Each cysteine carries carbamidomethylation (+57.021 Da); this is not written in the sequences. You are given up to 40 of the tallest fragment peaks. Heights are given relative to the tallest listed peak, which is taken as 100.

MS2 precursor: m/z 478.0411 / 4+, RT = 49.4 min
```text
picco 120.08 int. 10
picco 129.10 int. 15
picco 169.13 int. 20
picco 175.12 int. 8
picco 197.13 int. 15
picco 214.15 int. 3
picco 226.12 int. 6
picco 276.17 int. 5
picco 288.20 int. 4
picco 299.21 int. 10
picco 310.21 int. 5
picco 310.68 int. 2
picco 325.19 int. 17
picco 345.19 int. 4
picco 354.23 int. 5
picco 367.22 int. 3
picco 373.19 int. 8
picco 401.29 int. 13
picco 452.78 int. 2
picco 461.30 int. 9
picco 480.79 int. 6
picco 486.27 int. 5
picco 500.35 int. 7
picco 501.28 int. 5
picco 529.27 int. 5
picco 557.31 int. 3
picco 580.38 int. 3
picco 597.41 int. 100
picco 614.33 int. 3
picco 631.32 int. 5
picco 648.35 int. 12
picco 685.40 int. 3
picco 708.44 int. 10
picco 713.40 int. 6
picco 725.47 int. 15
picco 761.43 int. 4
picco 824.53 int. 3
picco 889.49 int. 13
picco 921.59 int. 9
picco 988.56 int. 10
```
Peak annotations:
- y1 +R, 175.12
- y2 +I, 288.20
- y3 +L, 401.29
- y4 +V, 500.35
- y5 +P, 597.41
- y5++, 299.21
- y6 +Q, 725.47
- y7 +V, 824.53
- y8 +P, 921.59
- y8++, 461.30
- b2 +FK, 276.17
- b5 +PGA, 501.28
- b6 +F, 648.35
- b7 +I, 761.43
- b9 +AG, 889.49
- b10 +V, 988.56
- y5-NH3, 580.38
- y6-NH3, 708.44
- y8-NH3++, 452.78
- b6-NH3, 631.32
- b10-NH3++, 486.27
- VP-CO internal, 169.13
- VP internal, 197.13
- QP internal, 226.12
- PVL internal, 310.21
- PVQ internal, 325.19
- PGAF internal, 373.19
- PGAFIA internal, 557.31
- F immonium, 120.08
Rank 1: FKPGAFIAGVPVQPVLIR [0.99]
Elemental formula: C93H149N23O20 | Monoisotopic mass: 1908.1349 Da | Share of listed intensity explained: 86% | Backbone bonds with an ion: 13 of 17 | Source protein: Lysophospholipid acyltransferase LPCAT4 (LPCAT4, Q643R3) | Location: 215-232 | Protein's organism: Homo sapiens | Observed mass: 1908.135 Da | Order not fixed by the main ion series: F1-K2, P3-A5, A8-G9

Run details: The sample comes from Homo sapiens. Peptides were produced with trypsin as the protease. The experiment used HCD for fragmentation.